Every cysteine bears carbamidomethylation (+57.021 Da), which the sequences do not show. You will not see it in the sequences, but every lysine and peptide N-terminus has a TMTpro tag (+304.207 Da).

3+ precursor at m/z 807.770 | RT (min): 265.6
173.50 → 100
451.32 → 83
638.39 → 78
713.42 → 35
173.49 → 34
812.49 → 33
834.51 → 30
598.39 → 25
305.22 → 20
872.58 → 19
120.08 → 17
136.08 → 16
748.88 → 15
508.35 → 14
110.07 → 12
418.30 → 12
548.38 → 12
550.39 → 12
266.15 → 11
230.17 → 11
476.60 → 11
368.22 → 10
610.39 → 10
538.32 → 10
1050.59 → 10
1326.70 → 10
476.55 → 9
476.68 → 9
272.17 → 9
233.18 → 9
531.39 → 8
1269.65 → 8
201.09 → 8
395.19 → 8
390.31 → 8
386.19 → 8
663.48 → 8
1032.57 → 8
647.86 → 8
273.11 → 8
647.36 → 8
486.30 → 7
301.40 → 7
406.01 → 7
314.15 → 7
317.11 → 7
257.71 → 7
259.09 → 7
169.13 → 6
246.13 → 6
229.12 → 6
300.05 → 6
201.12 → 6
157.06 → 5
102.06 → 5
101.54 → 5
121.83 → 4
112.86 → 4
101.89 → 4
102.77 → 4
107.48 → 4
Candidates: {"SFVPVSEATNCLVDFK": "90%"}
Modified residues: only the fixed ones
Chemical formula: C97[13C]14H175N21[15N]4O32S
Theoretical neutral mass: 2420.2907 Da
Backbone bonds with an ion: 7 of 15
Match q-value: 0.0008
From protein: BRCA1-A complex subunit RAP80 (Uimc1, Q5U5Q9)
Position in protein: 693-708
Neutral mass: 2420.288 Da
Peak annotations: imm E = 102.06 | imm F = 120.08 | intact tag = 305.22 | y1 = 451.32 | y2 = 598.39 | a3 = 610.39 | b3 = 638.39 | y3 = 713.42 | y4 = 812.49 | b5 = 834.51 | b7-H2O = 1032.57 | b7 = 1050.59

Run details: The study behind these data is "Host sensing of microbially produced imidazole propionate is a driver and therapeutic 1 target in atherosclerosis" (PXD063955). The biological source of the sample is Mus musculus. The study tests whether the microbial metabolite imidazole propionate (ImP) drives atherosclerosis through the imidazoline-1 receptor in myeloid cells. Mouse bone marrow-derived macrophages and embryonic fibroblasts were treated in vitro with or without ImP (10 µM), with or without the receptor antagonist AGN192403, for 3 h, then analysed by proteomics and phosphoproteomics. Protease: trypsin. Mass spectrometer: Orbitrap Fusion. Fragmentation method: HCD.